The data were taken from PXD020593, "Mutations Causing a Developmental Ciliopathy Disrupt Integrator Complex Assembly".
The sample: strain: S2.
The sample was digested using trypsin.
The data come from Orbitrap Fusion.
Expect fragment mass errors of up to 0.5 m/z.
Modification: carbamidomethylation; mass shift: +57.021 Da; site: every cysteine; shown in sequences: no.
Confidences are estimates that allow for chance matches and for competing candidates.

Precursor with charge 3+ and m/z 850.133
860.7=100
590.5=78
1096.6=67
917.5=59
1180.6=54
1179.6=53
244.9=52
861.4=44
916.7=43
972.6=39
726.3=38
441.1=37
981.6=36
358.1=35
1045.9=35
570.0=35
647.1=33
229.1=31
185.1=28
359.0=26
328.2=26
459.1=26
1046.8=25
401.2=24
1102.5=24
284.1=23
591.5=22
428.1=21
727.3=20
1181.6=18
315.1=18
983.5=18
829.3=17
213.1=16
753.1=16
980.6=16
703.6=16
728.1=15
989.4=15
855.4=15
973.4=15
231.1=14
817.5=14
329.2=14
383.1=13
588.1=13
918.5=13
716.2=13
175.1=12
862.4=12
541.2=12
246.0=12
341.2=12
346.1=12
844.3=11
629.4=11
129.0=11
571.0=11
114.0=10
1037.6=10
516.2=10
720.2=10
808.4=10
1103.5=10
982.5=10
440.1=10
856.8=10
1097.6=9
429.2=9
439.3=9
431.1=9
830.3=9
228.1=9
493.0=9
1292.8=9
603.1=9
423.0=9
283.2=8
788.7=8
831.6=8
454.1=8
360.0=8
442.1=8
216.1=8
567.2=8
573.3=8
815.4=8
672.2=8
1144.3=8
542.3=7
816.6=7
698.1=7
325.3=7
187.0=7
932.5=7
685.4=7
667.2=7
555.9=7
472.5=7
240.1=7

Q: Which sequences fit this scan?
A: [Acetyl]-ADETEQLSQVILPVKEPLDLIR (prob. 99%)

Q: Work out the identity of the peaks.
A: y15++ (860.7) | y10++ (590.5) | y19++ (1096.6) | y16++ (917.5) | y10 (1179.6) | y6 (726.3) | b3 (358.1) | y18++ (1045.9) | y11++ (647.1) | b2 (229.1) | b4 (459.1) | y3 (401.2) | y6 M+1 (727.3) | y5++ (315.1) | y8 (983.5) | b7 (829.3) | y13++ (753.1) | y12++ (703.6) | y7 (855.4) | y14++ (817.5) | b5 (588.1) | b6 (716.2) | y1 (175.1) | precursor-H2O+++ (844.3) | y5 (629.4) | b1 (114.0) | y4 (516.2) | b7 M+1 (830.3) | y11 (1292.8) | b6-H2O (698.1) | b12++ (685.4)

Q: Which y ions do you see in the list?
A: y1, y3, y4, y5, y6, y7, y8, y10, y11, y12, y13, y14, y15, y16, y18 and y19.

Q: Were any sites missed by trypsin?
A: Uncut after K15; total 1.

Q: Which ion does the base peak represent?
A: At m/z 860.7 the ion is y15++, which denotes the last 15 residues (SQVILPVKEPLDLIR), charge 2+.